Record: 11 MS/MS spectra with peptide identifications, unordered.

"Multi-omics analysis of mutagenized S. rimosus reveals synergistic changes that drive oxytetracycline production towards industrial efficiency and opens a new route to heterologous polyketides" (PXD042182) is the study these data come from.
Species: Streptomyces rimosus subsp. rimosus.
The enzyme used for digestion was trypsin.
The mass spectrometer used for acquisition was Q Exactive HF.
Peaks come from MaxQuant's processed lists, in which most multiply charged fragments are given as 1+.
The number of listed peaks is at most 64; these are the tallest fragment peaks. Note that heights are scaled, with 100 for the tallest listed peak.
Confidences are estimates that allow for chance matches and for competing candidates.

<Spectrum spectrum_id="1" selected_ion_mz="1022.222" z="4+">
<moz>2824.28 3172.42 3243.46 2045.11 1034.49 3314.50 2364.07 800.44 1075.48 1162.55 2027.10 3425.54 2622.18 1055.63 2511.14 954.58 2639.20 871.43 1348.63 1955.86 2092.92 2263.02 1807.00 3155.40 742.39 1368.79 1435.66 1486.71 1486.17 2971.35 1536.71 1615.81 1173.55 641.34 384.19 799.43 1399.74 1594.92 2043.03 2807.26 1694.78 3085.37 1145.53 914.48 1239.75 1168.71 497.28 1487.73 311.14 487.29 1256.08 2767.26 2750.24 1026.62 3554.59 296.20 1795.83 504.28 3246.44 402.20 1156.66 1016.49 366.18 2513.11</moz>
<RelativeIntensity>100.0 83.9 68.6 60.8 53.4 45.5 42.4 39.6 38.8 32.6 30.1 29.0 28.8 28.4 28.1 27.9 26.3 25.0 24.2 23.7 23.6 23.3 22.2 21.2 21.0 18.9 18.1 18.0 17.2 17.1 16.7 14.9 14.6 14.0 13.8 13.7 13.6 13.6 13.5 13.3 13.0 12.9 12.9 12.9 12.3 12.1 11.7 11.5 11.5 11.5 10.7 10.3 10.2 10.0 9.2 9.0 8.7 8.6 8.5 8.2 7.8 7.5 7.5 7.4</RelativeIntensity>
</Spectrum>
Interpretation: GSISGIEQAASNFGQQFTLGHC[Carbamidomethyl]TASTSWQYETHEVTR (secure, 99%)
Theoretical neutral mass: 4084.8610 Da
From protein: Uncharacterized protein (SRIMR7_42235, A0ABY3ZF05)
Residues: 158-194
Order not fixed by the main ion series: G1-G5, I6-Q8, A24-S25, E34-R37
Explained peaks: [(366.18, "int. HEV"), (384.19, "b5-H2O"), (402.20, "b5"), (497.28, "b6-H2O"), (504.28, "y4"), (641.34, "y5"), (742.39, "y6"), (871.43, "y7"), (1016.49, "y8-H2O"), (1034.49, "y8"), (1075.48, "y18++"), (1145.53, "y9-NH3"), (1162.55, "y9"), (1256.08, "y21++"), (1348.63, "y10"), (1435.66, "y11"), (1486.17, "y25++"), (1536.71, "y12"), (1694.78, "y14"), (1795.83, "y15"), (1955.86, "y16"), (2092.92, "y17"), (2263.02, "y19"), (2364.07, "y20"), (2511.14, "y21"), (2622.18, "y22-NH3"), (2639.20, "y22"), (2750.24, "y23-NH3"), (2767.26, "y23"), (2807.26, "y24-NH3"), (2824.28, "y24"), (2971.35, "y25"), (3085.37, "y26"), (3155.40, "y27-NH3"), (3172.42, "y27"), (3243.46, "y28"), (3314.50, "y29"), (3425.54, "y30-NH3"), (3554.59, "y31-NH3")]

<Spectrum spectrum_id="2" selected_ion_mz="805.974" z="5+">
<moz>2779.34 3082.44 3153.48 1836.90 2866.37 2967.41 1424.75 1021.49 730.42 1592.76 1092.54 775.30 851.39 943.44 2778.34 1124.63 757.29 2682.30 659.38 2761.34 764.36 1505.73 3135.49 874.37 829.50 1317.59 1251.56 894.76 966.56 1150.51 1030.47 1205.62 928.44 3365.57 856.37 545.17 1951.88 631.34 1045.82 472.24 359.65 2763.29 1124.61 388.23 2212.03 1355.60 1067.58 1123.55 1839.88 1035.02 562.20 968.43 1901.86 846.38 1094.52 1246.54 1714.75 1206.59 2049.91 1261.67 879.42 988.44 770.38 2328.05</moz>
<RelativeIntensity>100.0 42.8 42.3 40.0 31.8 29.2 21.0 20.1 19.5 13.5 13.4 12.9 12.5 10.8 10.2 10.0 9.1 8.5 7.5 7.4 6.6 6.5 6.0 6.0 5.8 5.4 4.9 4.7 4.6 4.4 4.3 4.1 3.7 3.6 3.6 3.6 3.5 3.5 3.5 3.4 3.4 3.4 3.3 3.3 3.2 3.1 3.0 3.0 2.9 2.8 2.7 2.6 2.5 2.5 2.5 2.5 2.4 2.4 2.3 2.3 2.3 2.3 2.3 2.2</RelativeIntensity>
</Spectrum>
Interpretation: QSANC[Carbamidomethyl]VGGVADTSPGAWRPYDPAEDYHGTHVAGTIAAAR (secure, 99%)
Theoretical neutral mass: 4024.8511 Da
From protein: Thermophilic serine proteinase (SRIMR7_31970, A0ABY3Z8Z8)
Residues: 206-244
Order not fixed by the main ion series: Q1-V9, G15-R18, P19-D21, P22-E24, G33-I35, A36-R39
Explained peaks: [(388.23, "y4"), (631.34, "y13++"), (659.38, "y7"), (730.42, "y8"), (757.29, "b8-NH3"), (770.38, "y15++"), (829.50, "y9"), (856.37, "b9-NH3"), (894.76, "y25+++"), (966.56, "y10"), (1067.58, "y11"), (1124.61, "y12"), (1261.67, "y13"), (1424.75, "y14"), (1836.90, "y18"), (2212.03, "y21"), (2682.30, "y25"), (2761.34, "y26-H2O"), (2779.34, "y26"), (2866.37, "y27"), (2967.41, "y28"), (3082.44, "y29"), (3135.49, "y30-H2O"), (3153.48, "y30")]

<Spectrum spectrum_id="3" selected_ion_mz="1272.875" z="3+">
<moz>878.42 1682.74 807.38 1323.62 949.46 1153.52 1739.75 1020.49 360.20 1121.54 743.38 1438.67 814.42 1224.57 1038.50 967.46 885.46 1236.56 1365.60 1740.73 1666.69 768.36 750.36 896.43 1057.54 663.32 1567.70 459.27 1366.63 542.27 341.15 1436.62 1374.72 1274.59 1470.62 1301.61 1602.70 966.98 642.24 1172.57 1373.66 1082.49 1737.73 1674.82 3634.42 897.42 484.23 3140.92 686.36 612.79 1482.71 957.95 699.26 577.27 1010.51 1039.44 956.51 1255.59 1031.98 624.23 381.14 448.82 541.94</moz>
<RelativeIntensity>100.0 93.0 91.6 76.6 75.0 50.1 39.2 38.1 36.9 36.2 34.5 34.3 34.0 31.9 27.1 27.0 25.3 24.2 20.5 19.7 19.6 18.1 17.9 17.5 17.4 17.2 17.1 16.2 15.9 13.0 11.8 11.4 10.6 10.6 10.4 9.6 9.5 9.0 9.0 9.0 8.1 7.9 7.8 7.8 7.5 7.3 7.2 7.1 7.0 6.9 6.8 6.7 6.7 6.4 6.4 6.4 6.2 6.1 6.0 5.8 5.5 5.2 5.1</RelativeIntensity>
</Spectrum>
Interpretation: AGGAERPEGAAADAVDEDGPQDADDAEDTAAAGSGM[Oxidation]VGQR (secure, 99%)
Theoretical neutral mass: 3815.6049 Da
From protein: Protein-export membrane protein SecF (secF, A0ABY3ZA71)
Residues: 327-366
Order not fixed by the main ion series: A1-R6, P7-E8, G9-A10, P20-D22, G35-M36, G38-R40
Explained peaks: [(341.15, "int. PQD"), (360.20, "y3"), (459.27, "y4"), (484.23, "b11++"), (542.27, "b6"), (577.27, "b13++"), (612.79, "b14++"), (642.24, "int. PQDADD"), (663.32, "y6"), (686.36, "y7-CH4SO"), (743.38, "y8-CH4SO"), (750.36, "y7"), (768.36, "b8"), (807.38, "y8"), (814.42, "y9-CH4SO"), (878.42, "y9"), (885.46, "y10-CH4SO"), (896.43, "b10"), (897.42, "b10 isotope"), (949.46, "y10"), (967.46, "b11"), (1010.51, "a12"), (1020.49, "y11"), (1038.50, "b12"), (1039.44, "y21++"), (1057.54, "y12-CH4SO"), (1121.54, "y12"), (1153.52, "b13"), (1172.57, "y13-CH4SO"), (1224.57, "b14"), (1236.56, "y13"), (1301.61, "y14-CH4SO"), (1323.62, "b15"), (1365.60, "y14"), (1366.63, "y14 isotope"), (1436.62, "y15"), (1438.67, "b16"), (1567.70, "b17"), (1602.70, "y17-CH4SO"), (1666.69, "y17"), (1682.74, "b18"), (1737.73, "y18"), (1739.75, "b19"), (1740.73, "b19 isotope")]

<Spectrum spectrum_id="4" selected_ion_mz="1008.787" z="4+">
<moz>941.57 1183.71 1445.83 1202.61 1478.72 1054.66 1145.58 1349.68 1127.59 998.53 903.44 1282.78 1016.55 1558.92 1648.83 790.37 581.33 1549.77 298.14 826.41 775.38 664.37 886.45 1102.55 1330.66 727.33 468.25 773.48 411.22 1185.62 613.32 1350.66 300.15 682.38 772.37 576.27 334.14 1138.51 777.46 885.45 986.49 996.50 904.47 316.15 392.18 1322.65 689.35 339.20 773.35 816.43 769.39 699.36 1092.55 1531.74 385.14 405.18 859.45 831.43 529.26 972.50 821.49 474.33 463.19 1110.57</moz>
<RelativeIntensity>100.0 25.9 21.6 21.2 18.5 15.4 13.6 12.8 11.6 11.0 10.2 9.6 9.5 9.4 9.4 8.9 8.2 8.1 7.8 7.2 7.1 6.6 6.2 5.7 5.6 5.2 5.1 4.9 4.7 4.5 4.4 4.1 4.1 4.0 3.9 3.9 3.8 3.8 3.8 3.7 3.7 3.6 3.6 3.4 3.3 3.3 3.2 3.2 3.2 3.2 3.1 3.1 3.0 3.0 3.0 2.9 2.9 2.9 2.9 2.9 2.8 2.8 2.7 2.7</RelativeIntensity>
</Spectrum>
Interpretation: TVGEAANFLLEGFEAVVAQNEGQVLYVELPAAVELTIK (probable, 90%)
Theoretical neutral mass: 4031.1143 Da
From protein: Elongation factor P (efp, A0ABY3ZBT2)
Residues: 98-135
Order not fixed by the main ion series: T1-A6, N7-F8, V17-V24, P30-A31, A32-E34, L35-K38
Explained peaks: [(300.15, "int. LEG"), (334.14, "int. EGF"), (339.20, "int. PAAV"), (392.18, "int. YVE"), (405.18, "int. GFEA"), (411.22, "int. ELPA"), (463.19, "int. EGFE"), (468.25, "int. PAAVE"), (474.33, "y4"), (529.26, "b6"), (581.33, "int. PAAVEL"), (772.37, "b8-H2O"), (773.35, "b8-NH3"), (773.48, "y7"), (790.37, "b8"), (885.45, "b9-H2O"), (941.57, "y9"), (998.53, "b10-H2O"), (1016.55, "b10"), (1054.66, "y10"), (1127.59, "b11-H2O"), (1145.58, "b11"), (1183.71, "y11"), (1202.61, "b12"), (1282.78, "y12"), (1349.68, "b13"), (1350.66, "b13 isotope"), (1445.83, "y13"), (1478.72, "b14"), (1531.74, "b15-H2O"), (1549.77, "b15"), (1558.92, "y14"), (1648.83, "b16")]

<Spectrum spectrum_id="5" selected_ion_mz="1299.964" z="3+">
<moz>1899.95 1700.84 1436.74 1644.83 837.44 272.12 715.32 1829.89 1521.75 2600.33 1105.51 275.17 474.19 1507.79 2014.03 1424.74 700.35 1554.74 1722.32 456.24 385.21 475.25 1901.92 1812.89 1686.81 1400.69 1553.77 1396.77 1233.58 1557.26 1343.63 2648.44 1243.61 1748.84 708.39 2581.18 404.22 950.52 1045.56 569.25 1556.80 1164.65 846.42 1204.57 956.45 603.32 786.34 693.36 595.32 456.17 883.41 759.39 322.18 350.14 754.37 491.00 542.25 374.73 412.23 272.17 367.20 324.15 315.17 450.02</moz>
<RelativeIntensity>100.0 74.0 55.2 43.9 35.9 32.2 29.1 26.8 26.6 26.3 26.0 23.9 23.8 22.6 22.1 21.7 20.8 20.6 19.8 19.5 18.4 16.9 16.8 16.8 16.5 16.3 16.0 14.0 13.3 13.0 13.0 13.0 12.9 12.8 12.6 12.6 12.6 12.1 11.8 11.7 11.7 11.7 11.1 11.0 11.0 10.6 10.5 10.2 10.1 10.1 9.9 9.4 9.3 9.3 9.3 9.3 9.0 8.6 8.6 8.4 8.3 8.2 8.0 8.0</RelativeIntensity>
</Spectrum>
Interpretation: ALAEAAGSDAELLFSFEDSETVHAPAEAVYAFLAEAGK (probable, 90%)
Theoretical neutral mass: 3896.8632 Da
From protein: Polyketide cyclase (SRIMR7_02440, A0ABY3YTB5)
Residues: 146-183
Order not fixed by the main ion series: A1-E4, A6-D9, A10-L13, F14-V22, P25-L33, A36-K38
Explained peaks: [(272.12, "int. AEA"), (275.17, "y3"), (367.20, "b4-H2O"), (385.21, "b4"), (404.22, "y4"), (456.24, "b5"), (475.25, "y5"), (754.37, "y15++"), (786.34, "b9"), (1343.63, "y25++"), (1436.74, "y14"), (1507.79, "y15"), (1556.80, "y29++"), (1644.83, "y16"), (1748.84, "y34-NH3++"), (1812.89, "y35-H2O++")]

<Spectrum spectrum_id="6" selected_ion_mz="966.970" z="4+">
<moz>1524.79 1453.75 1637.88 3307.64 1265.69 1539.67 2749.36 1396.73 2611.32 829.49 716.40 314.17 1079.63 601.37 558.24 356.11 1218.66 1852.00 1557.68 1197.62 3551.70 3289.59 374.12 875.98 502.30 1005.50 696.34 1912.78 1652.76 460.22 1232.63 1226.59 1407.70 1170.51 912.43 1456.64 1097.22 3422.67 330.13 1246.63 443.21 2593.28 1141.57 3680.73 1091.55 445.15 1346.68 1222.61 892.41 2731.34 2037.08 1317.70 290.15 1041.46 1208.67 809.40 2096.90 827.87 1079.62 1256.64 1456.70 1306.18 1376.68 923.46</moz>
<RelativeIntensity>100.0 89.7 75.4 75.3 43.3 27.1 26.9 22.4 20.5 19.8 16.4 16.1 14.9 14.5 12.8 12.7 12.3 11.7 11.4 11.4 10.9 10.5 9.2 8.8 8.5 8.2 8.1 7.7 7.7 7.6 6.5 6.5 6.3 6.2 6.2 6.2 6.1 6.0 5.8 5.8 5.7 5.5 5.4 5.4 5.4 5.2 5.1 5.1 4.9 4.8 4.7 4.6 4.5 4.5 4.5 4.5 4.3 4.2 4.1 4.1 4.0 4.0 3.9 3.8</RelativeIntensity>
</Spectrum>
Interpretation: LAEEDPSFQVHTDEETGQTIIAGMGELHLDVLVDR (secure, 99%)
Theoretical neutral mass: 3863.8524 Da
From protein: Elongation factor G (fusA1, A0ABY3Z3I9)
Residues: 443-477
Order not fixed by the main ion series: L1-A2, P6-V10, H11-T16, G17-Q18, L27-H28, L32-V33, D34-R35
Explained peaks: [(290.15, "y2"), (314.17, "b3"), (330.13, "int. AEE"), (356.11, "int. EED-H2O"), (374.12, "int. EED"), (443.21, "b4"), (445.15, "int. AEED"), (460.22, "int. PSFQ"), (502.30, "y4"), (558.24, "b5"), (601.37, "y5"), (696.34, "int. PSFQVH"), (716.40, "y6"), (829.49, "y7"), (875.98, "y16++"), (1079.62, "y9"), (1141.57, "y31+++"), (1208.67, "y10"), (1265.69, "y11"), (1396.73, "y12"), (1453.75, "y13"), (1524.79, "y14"), (1637.88, "y15"), (1852.00, "y17"), (2037.08, "y19"), (2096.90, "b19-H2O"), (2731.34, "y25-H2O"), (2749.36, "y25"), (3307.64, "y30"), (3422.67, "y31"), (3551.70, "y32"), (3680.73, "y33")]

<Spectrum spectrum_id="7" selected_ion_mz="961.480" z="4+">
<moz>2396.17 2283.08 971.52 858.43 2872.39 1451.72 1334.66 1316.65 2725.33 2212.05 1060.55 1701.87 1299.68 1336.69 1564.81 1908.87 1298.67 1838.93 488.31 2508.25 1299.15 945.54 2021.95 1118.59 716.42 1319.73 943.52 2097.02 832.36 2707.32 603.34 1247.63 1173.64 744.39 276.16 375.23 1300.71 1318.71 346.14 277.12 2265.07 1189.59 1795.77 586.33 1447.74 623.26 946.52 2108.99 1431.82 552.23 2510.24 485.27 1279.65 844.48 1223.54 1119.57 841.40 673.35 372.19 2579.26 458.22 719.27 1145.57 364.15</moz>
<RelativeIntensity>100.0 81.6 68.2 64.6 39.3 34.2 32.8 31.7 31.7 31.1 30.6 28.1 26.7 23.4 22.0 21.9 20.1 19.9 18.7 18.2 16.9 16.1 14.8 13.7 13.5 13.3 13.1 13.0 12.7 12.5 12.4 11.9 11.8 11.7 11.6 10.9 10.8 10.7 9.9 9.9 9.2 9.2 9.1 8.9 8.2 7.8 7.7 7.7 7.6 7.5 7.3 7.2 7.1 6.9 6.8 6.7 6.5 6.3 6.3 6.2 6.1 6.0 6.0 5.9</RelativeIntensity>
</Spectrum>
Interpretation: AKGDITSANIFESILADEEHHIDYLDTQLDLVEK (secure, 99%)
Theoretical neutral mass: 3841.8898 Da
From protein: Bacterioferritin (bfr, A0ABY3Z9L6)
Residues: 110-143
Order not fixed by the main ion series: A1-D4, D23-Y24, L29-D30, E33-K34
Explained peaks: [(276.16, "y2"), (277.12, "int. FE"), (346.14, "int. FES-H2O"), (364.15, "int. FES"), (372.19, "b4"), (375.23, "y3"), (458.22, "int. LDTQ"), (485.27, "b5"), (488.31, "y4"), (586.33, "b6"), (673.35, "b7"), (716.42, "y6"), (744.39, "b8"), (841.40, "b9-NH3"), (844.48, "y7"), (858.43, "b9"), (943.52, "a10"), (945.54, "y8"), (971.52, "b10"), (1060.55, "y9"), (1118.59, "b11"), (1119.57, "b11 isotope"), (1173.64, "y10"), (1189.59, "y20-H2O++"), (1247.63, "b12"), (1316.65, "b13-H2O"), (1334.66, "b13"), (1447.74, "b14"), (1451.72, "y12"), (1564.81, "y13"), (1701.87, "y14"), (1838.93, "y15"), (2097.02, "y17"), (2212.05, "y18"), (2265.07, "y19-H2O"), (2283.08, "y19"), (2396.17, "y20"), (2579.26, "y22-NH3"), (2707.32, "y23-H2O"), (2725.33, "y23"), (2872.39, "y24")]

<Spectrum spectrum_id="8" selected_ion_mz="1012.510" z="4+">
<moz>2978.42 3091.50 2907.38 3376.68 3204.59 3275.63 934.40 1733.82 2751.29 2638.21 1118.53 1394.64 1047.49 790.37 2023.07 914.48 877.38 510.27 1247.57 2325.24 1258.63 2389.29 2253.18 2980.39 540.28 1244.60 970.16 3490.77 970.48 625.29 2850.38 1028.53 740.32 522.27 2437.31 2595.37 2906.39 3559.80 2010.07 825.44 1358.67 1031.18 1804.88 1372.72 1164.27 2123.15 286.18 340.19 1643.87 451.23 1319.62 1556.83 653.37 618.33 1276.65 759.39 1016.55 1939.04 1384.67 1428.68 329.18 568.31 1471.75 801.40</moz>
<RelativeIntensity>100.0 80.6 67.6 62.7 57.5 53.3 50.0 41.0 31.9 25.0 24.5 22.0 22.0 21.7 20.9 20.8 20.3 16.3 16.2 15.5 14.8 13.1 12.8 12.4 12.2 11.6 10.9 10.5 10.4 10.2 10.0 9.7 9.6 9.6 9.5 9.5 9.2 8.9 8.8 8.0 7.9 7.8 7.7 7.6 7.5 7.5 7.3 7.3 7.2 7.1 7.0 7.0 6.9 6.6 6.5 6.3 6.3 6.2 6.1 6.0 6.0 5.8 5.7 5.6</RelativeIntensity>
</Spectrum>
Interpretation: SVAAGTALTALLAGVLGC[Carbamidomethyl]RPDFTAPEIFEALGHDDTAYR (secure, 99%)
Theoretical neutral mass: 4046.0208 Da
From protein: MIO-dependent tyrosine 2,3-aminomutase (SRIMR7_04865, A0ABY3YUN7)
Residues: 220-258
Order not fixed by the main ion series: S1-A4, G5-L8, G17-A24, P25-I27, T36-R39
Explained peaks: [(286.18, "int. TAL"), (329.18, "b4"), (340.19, "int. PEI"), (510.27, "y4"), (540.28, "b7-H2O"), (625.29, "y5"), (653.37, "b8-H2O"), (740.32, "y6"), (877.38, "y7"), (934.40, "y8"), (1031.18, "y28+++"), (1047.49, "y9"), (1118.53, "y10"), (1247.57, "y11"), (1319.62, "y23++"), (1394.64, "y12"), (1733.82, "y15"), (2638.21, "y23"), (2751.29, "y24"), (2850.38, "y25"), (2907.38, "y26"), (2978.42, "y27"), (3091.50, "y28"), (3204.59, "y29"), (3275.63, "y30"), (3376.68, "y31")]

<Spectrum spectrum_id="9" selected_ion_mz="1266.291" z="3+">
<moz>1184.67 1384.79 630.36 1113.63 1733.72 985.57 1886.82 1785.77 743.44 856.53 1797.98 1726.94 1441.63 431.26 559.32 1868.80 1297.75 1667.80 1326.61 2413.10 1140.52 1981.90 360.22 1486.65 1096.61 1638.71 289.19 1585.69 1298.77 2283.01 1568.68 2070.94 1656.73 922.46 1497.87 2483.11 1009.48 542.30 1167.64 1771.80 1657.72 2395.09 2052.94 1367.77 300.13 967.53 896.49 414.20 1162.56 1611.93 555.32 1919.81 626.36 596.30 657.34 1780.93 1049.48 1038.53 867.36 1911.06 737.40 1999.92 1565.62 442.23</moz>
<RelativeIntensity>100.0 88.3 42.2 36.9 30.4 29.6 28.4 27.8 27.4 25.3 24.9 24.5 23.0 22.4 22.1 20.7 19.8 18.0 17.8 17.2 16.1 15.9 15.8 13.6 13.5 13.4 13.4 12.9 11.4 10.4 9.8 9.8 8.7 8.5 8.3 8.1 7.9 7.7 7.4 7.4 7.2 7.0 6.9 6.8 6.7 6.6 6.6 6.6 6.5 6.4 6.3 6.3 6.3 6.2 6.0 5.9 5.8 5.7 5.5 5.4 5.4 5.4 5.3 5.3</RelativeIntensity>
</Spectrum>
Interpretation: GQNPLFQSHMWDGSAETLADNLSIAQELLAQAAAAK (secure, 99%)
Theoretical neutral mass: 3795.8526 Da
From protein: Fructose-bisphosphate aldolase (fba2, A0ABY3Z4Z8)
Residues: 120-155
Order not fixed by the main ion series: G1-N3, P4-F6, Q7-H9, G13-S14, A34-K36
Explained peaks: [(289.19, "y3"), (300.13, "b3"), (360.22, "y4"), (414.20, "int. LADN"), (431.26, "y5"), (442.23, "int. IAQE"), (542.30, "y6-NH3"), (559.32, "y6"), (630.36, "y7"), (657.34, "b6"), (743.44, "y8"), (856.53, "y9"), (985.57, "y10"), (1009.48, "b9"), (1096.61, "y11-NH3"), (1113.63, "y11"), (1140.52, "b10"), (1167.64, "y12-NH3"), (1184.67, "y12"), (1297.75, "y13"), (1298.77, "y13 isotope"), (1326.61, "b11"), (1367.77, "y14-NH3"), (1384.79, "y14"), (1441.63, "b12"), (1497.87, "y15"), (1568.68, "b14-NH3"), (1585.69, "b14"), (1611.93, "y16"), (1638.71, "b15-H2O"), (1656.73, "b15"), (1657.72, "b15 isotope"), (1726.94, "y17"), (1780.93, "y18-NH3"), (1785.77, "b16"), (1797.98, "y18"), (1868.80, "b17-H2O"), (1886.82, "b17"), (1911.06, "y19"), (1981.90, "b18-H2O"), (1999.92, "b18"), (2052.94, "b19-H2O"), (2070.94, "b19"), (2395.09, "b22-H2O"), (2413.10, "b22"), (2483.11, "b23-NH3")]

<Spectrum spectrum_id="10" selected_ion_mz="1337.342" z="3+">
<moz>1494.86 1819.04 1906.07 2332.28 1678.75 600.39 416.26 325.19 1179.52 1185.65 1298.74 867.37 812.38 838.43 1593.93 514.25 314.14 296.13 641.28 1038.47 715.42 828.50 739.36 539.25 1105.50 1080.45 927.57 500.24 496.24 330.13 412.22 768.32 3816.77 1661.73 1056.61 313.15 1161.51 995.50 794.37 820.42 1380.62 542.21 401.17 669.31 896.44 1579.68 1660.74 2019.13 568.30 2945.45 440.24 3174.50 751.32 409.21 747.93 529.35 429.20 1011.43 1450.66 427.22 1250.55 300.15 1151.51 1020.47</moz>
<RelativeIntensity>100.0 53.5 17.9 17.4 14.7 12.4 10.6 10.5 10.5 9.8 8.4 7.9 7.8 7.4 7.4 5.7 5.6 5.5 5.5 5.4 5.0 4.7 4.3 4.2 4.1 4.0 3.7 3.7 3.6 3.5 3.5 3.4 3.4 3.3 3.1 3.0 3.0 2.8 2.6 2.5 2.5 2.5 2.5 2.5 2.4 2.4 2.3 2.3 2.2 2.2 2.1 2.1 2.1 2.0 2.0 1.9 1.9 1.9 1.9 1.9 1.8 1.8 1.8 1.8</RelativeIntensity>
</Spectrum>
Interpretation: VAEEAPAGSPEPDAEEVPDTLSPQVPVIEEVLDAIGIAR (secure, 99%)
Theoretical neutral mass: 4009.0056 Da
From protein: 5'-3' exonuclease (ypcP, A0ABY3ZAI6)
Residues: 75-113
Order not fixed by the main ion series: V1-E3, P6-S9, P10-E11, P12-D13, A14-E15, P18-T20, P23-Q24, P26-V27, G36-R39
Explained peaks: [(296.13, "int. SPE-H2O"), (300.15, "b3"), (313.15, "int. SPQ"), (314.14, "int. SPE"), (325.19, "int. PQV"), (330.13, "int. AEE"), (401.17, "int. AEEA"), (412.22, "int. SPQV"), (416.26, "y4"), (427.22, "int. PDTL"), (429.20, "b4"), (500.24, "b5"), (514.25, "int. PDTLS"), (529.35, "y5"), (539.25, "int. PAGSPE"), (542.21, "int. PDAEE"), (568.30, "int. PVIEE"), (600.39, "y6"), (641.28, "int. PDAEEV"), (715.42, "y7"), (747.93, "y14++"), (794.37, "b9-H2O"), (812.38, "b9"), (828.50, "y8"), (927.57, "y9"), (1020.47, "b11-H2O"), (1038.47, "b11"), (1056.61, "y10"), (1185.65, "y11"), (1250.55, "b13"), (1298.74, "y12"), (1450.66, "b15"), (1494.86, "y14"), (1579.68, "b16"), (1593.93, "y15"), (1660.74, "b17-H2O"), (1661.73, "b17-H2O isotope"), (1678.75, "b17"), (1819.04, "y17"), (1906.07, "y18"), (2019.13, "y19"), (2332.28, "y22")]

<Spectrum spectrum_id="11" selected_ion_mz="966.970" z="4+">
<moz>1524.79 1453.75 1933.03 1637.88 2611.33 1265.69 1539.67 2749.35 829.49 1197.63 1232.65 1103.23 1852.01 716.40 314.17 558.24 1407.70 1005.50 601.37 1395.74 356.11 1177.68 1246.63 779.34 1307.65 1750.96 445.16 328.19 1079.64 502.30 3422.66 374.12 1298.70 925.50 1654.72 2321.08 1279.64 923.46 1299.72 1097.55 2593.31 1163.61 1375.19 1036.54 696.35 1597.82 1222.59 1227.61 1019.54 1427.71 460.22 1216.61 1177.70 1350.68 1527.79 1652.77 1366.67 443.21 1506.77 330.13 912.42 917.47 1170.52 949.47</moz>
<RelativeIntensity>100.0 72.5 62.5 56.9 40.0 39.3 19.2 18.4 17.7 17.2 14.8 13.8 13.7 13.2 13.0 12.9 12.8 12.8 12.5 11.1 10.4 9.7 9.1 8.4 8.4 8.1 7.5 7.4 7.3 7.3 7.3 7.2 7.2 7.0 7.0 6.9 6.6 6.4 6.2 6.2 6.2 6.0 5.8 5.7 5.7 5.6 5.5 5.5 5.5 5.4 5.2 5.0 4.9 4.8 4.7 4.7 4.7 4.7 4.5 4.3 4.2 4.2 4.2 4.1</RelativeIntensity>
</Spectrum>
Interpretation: LAEEDPSFQVHTDEETGQTIIAGMGELHLDVLVDR (probable, 90%)
Theoretical neutral mass: 3863.8524 Da
From protein: Elongation factor G (fusA1, A0ABY3Z3I9)
Residues: 443-477
Order not fixed by the main ion series: L1-E3, P6-V10, H11-Q18, G23-M24, G25-H28, L32-R35
Explained peaks: [(314.17, "b3"), (328.19, "int. LDV"), (330.13, "int. AEE"), (356.11, "int. EED-H2O"), (374.12, "int. EED"), (443.21, "b4"), (445.16, "int. AEED"), (460.22, "int. PSFQ"), (502.30, "y4"), (558.24, "b5"), (601.37, "y5"), (696.35, "int. PSFQVH"), (716.40, "y6"), (829.49, "y7"), (1103.23, "y30+++"), (1265.69, "y11"), (1366.67, "y25-NH3++"), (1375.19, "y25++"), (1453.75, "y13"), (1506.77, "y14-H2O"), (1524.79, "y14"), (1637.88, "y15"), (1750.96, "y16"), (1852.01, "y17"), (2749.35, "y25"), (3422.66, "y31")]